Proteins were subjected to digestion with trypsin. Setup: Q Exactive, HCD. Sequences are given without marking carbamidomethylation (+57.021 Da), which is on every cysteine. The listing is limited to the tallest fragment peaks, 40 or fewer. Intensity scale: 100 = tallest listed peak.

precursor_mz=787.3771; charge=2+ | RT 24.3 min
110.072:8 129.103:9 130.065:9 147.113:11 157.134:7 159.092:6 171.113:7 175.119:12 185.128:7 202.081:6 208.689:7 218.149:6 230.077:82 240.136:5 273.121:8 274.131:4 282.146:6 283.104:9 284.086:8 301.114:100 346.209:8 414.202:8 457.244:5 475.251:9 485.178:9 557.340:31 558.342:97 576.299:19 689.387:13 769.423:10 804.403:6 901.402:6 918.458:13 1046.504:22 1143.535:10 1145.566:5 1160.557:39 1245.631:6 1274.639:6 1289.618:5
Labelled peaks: 129.103 (y1-H2O+); 147.113 (y1+); 157.134 (int(AI-CO)); 185.128 (int(AI)); 202.081 (a2+); 218.149 (y2+); 230.077 (b2+); 273.121 (a3+); 283.104 (b3-H2O+); 284.086 (b3-NH3+); 301.114 (b3+); 346.209 (y3+); 414.202 (b4+); 457.244 (y4-H2O+); 475.251 (y4+); 576.299 (y5+); 689.387 (y6+); 804.403 (y7+); 918.458 (y8+); 1046.504 (y10+); 1143.535 (y11-NH3+); 1160.557 (y11+)
Peptide matches:
  NDAINGANDLTEQAK (almost certain, 99%)
Chemical formula: C63H104N20O27
Error: +1.1 ppm
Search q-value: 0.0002
Neutral mass: 1572.740 Da
Residues the ladder does not order: N1-D2, G6-A7